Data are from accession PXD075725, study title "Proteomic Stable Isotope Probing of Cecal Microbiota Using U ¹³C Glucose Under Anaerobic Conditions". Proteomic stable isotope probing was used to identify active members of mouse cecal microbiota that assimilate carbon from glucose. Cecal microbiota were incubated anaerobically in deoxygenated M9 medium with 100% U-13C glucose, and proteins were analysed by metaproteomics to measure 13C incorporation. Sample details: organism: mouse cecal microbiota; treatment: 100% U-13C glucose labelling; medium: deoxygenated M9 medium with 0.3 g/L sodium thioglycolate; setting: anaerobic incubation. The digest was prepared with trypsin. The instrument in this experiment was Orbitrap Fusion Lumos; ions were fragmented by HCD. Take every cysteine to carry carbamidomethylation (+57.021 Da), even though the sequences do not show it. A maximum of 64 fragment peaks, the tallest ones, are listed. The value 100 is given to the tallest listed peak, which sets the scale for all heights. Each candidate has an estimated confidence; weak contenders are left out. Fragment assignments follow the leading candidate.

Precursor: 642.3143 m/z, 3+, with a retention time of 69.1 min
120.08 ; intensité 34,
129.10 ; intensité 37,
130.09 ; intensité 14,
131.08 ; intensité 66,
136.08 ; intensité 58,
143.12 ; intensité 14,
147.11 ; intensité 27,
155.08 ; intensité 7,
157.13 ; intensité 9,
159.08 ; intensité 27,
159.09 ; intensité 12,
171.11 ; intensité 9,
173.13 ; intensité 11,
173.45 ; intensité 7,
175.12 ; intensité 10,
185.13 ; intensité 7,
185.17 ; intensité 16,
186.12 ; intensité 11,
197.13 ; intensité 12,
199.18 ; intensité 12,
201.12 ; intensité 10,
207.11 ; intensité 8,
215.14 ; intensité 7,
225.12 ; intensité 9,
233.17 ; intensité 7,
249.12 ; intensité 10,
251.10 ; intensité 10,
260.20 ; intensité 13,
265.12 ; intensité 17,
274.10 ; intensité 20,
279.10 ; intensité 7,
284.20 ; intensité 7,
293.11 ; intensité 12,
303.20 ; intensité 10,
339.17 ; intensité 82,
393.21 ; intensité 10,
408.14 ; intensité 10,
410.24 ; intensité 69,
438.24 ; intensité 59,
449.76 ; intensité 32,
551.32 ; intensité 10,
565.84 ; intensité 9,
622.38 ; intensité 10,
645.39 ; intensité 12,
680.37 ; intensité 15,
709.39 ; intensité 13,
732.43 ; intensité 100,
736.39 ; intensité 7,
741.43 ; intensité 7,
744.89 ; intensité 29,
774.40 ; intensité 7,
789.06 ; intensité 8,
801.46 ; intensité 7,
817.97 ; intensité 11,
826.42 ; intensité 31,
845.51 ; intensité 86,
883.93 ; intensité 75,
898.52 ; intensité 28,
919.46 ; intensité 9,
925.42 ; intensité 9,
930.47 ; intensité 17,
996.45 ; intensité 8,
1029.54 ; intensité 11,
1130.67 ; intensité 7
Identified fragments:
- y1, 147.11
- y2, 260.20
- y11^2+, 680.37
- y12^2+, 744.89
- y13^2+, 826.42
- y14^2+, 883.93
- y15^2+, 919.46
- b2, 159.08
- b3, 274.10
- y1-H2O, 129.10
- y1-NH3, 130.09
- a2, 131.08
- int DYE, 408.14
- Imm-Y, 136.08
- Imm-W, 159.09
Putative peptide: SADYELDRDAWTELLK (high)
Formula: C85H129N21O30 | Calculated monoisotopic mass: 1923.9214 Da | Explained intensity: 33% | Bonds covered: 7 of 15 | Neutral mass: 1923.921 Da